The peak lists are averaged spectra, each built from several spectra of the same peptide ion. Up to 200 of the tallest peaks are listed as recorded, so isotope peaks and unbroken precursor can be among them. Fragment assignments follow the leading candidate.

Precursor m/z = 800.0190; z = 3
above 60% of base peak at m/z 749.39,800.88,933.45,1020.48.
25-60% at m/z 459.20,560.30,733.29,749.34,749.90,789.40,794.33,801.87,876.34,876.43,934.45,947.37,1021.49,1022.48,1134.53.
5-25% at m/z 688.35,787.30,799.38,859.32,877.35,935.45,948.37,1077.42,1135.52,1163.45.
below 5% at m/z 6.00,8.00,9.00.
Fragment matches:
ion	m/z
b4	459.20
y5	560.30
y6	688.35
b8-H2O	787.30
y7	789.40
prec-NH3^3+	794.33
b9-NH3	859.32
b9	876.34
y8	876.43
b9 isotope	877.35
y9	933.45
y9 isotope	934.45
y9 2nd isotope	935.45
b10	947.37
b10 isotope	948.37
y10	1020.48
y10 isotope	1021.49
y10 2nd isotope	1022.48
y11	1134.53
y11 isotope	1135.52
b12	1163.45
ID: MAQQN[+0.9840]GSSAAESTNSGSTQDALNK
Match confidence: 0.85
Runners-up: none close
Calculated monoisotopic mass: 2397.0350 Da; Intensity explained: 65%; Bonds covered: 11 of 23; Order not shown by the fragments: M1-Q4, N5-A9, E11-S12, D20-K24

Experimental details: The sample material stems from Zea mays. Fragmentation technique: CID.